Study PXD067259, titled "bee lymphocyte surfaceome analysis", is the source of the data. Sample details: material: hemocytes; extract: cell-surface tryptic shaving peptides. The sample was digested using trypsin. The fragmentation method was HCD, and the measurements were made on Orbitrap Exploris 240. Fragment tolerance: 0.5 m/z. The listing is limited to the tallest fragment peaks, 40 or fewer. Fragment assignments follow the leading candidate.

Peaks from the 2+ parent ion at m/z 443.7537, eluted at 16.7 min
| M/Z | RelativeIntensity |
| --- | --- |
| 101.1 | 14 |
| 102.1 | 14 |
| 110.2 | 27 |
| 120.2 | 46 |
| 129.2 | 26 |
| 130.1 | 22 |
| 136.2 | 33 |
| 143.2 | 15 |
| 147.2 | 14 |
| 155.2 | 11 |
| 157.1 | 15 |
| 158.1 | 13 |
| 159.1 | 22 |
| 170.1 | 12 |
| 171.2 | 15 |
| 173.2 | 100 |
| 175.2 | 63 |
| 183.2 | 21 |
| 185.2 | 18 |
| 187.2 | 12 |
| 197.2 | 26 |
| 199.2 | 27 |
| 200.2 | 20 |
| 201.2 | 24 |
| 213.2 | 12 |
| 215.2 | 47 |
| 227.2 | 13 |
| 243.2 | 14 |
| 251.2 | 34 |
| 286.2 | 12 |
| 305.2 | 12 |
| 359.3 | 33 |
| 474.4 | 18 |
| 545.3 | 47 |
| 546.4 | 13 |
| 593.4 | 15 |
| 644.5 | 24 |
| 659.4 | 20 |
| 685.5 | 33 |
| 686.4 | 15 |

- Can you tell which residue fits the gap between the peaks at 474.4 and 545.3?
  Spacing 70.9 -> alanine (A), residue mass 71.0.

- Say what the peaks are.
  157.1	y(1)-18
175.2	y(1)
215.2	a(2)
243.2	b(2)
359.3	y(3)
474.4	y(4)
545.3	y(5)
546.4	y(5) iso1
644.5	y(6)

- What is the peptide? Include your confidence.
  ELVADAIR - firm

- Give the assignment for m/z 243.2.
  m/z 243.2 is labelled b(2), which refers to the first 2 residues (EL), charge 1+.

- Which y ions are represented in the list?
  y1, y3, y4, y5 and y6.